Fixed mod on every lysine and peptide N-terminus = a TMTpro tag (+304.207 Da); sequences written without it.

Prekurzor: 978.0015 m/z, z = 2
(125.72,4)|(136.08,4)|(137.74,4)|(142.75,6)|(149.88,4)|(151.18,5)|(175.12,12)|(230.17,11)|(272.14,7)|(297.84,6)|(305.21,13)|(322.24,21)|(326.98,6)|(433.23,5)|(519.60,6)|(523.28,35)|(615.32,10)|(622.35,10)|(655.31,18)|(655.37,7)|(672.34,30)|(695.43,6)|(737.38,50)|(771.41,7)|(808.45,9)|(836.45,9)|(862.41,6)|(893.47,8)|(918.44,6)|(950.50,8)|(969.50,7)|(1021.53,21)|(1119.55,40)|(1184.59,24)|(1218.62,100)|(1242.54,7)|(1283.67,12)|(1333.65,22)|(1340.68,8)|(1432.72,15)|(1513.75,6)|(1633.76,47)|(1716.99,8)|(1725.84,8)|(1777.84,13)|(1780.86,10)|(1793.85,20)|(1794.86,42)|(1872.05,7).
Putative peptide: W(+31.99)VDVGGAYVGPTQNR
P(correct): 90%
Elemental formula: C80[13C]7H132N22[15N]2O27
Monoisotopic mass: 1953.9869 Da
Precursor mass error: +0.8 ppm
Cleavages seen: 11 of 14
Measured neutral mass: 1953.988 Da
Stretches of unproven order: P11-N14
Identified fragments: 136.08 = immonium Y, 175.12 = y1, 272.14 = y2-NH3, 305.21 = cleaved tag, 523.28 = b1, 615.32 = y5, 622.35 = b2, 655.31 = y6-NH3, 672.34 = y6, 737.38 = b3, 771.41 = y7, 808.45 = a4, 836.45 = b4, 893.47 = b5, 950.50 = b6, 1021.53 = b7, 1119.55 = y11, 1184.59 = b8, 1218.62 = y12, 1283.67 = b9, 1333.65 = y13, 1340.68 = b10, 1432.72 = y14

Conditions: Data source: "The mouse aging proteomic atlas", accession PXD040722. The sample was obtained from Mus musculus. Sample conditions: strain: C57BL/6J; genotype: wild type; mixed in run: ages 6, 15, 24 and 30 months. The enzyme used for digestion was trypsin. The mass spectrometer was Orbitrap Fusion Lumos.